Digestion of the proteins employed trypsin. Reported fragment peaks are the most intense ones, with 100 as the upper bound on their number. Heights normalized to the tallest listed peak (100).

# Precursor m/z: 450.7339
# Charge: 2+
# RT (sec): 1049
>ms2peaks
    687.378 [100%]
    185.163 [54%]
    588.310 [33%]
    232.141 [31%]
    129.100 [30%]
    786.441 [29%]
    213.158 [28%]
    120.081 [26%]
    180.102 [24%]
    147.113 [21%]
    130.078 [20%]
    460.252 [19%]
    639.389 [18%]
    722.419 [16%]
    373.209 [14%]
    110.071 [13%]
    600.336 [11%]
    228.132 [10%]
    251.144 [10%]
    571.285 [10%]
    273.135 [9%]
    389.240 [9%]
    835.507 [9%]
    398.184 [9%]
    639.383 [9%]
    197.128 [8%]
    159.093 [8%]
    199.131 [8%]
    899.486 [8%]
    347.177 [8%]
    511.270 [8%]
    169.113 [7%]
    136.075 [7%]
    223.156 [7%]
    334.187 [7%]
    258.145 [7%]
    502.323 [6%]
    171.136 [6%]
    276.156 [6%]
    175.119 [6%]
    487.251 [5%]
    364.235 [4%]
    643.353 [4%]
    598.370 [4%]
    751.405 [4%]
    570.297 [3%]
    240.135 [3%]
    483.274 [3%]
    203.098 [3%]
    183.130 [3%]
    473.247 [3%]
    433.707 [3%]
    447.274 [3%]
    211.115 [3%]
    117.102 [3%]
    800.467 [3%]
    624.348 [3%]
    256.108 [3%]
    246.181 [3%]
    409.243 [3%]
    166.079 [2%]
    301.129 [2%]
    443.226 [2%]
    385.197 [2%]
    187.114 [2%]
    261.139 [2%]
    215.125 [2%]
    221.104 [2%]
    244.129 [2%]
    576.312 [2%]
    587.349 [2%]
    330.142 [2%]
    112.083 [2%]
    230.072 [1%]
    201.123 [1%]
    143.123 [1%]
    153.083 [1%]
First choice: NWLNPEK (high, 90%)
Modified residues: none | Calculated monoisotopic mass: 899.4501 Da | Error: +3.5 ppm | Explained intensity: 11% | Cleavages seen: 5 of 6 | Observed mass: 899.453 Da
Fragment matches: 147.113 is y1, 159.093 is imm W, 244.129 is y4^2+, 258.145 is y2-H2O, 273.135 is a2, 276.156 is y2, 301.129 is b2, 373.209 is y3, 385.197 is y6-NH3^2+, 487.251 is y4, 600.336 is y5